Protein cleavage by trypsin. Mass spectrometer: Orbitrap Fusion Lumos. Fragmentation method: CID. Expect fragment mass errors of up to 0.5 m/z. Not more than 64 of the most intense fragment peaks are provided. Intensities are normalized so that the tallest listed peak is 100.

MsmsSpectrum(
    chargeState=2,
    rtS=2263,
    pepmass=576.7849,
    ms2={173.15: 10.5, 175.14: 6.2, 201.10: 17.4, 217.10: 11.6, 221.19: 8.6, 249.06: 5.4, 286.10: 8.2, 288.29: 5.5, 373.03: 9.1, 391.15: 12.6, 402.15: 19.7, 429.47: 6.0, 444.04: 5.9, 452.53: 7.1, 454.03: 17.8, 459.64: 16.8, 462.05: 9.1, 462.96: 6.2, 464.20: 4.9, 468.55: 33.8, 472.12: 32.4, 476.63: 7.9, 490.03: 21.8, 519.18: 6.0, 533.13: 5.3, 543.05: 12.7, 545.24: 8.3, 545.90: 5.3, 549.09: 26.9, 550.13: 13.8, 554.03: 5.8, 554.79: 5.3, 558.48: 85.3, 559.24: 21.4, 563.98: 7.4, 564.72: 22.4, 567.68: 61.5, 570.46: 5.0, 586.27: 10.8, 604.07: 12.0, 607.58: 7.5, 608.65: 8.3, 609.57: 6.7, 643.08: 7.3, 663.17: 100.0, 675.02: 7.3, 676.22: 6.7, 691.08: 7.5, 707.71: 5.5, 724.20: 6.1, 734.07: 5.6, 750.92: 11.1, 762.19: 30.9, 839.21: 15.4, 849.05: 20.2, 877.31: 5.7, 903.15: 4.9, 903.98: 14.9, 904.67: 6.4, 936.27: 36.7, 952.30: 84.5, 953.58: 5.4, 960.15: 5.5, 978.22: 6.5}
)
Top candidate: DTSSVNFNIR, 99%
PTMs: none | Elemental formula: C48H77N15O18 | Monoisotopic mass: 1151.5571 Da | Explained intensity: 48% | Bonds covered: 8 of 9 | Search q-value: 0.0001 | Order not fixed by the main ion series: N8-I9
Fragment assignments: 175.14 is y1, 402.15 is y3, 549.09 is y4, 663.17 is y5, 762.19 is y6, 849.05 is y7, 936.27 is y8, 468.55 is y8++, 519.18 is y9++, 217.10 is b2, 391.15 is b4, 490.03 is b5, 604.07 is b6, 750.92 is b7, 978.22 is b9, 286.10 is b3-H2O, 373.03 is b4-H2O, 472.12 is b5-H2O, 734.07 is b7-NH3, 960.15 is b9-H2O, 462.05 is a5, 567.68 is prec-H2O++